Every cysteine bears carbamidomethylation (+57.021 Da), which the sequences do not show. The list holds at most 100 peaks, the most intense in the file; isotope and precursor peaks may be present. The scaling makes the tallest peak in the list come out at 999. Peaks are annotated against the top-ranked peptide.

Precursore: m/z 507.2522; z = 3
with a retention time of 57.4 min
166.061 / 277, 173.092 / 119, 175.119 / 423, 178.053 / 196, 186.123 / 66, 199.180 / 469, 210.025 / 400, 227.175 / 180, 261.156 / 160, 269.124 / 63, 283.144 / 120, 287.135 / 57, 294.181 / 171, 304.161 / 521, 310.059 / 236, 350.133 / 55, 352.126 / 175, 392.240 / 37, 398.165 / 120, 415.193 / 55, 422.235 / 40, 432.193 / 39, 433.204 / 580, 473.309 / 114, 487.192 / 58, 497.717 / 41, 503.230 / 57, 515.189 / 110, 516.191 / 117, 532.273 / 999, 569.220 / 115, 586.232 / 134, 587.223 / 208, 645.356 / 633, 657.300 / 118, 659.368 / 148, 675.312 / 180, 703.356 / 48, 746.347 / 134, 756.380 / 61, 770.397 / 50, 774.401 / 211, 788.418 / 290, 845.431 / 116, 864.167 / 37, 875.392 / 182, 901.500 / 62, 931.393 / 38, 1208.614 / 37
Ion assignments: 175.119 is y1 +R | 304.161 is y2 +E | 433.204 is y3 +E | 532.273 is y4 +V | 645.356 is y5 +L | 774.401 is y6 +E | 845.431 is y7 +A | 186.123 is b2 +GK | 432.193 is b4 +MD | 503.230 is b5 +A | 675.312 is b7 +TA | 746.347 is b8 +A | 875.392 is b9 +E | 287.135 is y2-NH3 | 415.193 is y3-H2O | 657.300 is b7-H2O | 173.092 is internal AT
Proposed peptides:
1. GKMDATAAELVEER: 99%
PTMs: none
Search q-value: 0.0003
Precursor neutral mass: 1518.735 Da

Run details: Species: Salmo salar. Recorded for this sample: material: blood plasma. Proteolysis: trypsin. The instrument used was Q Exactive.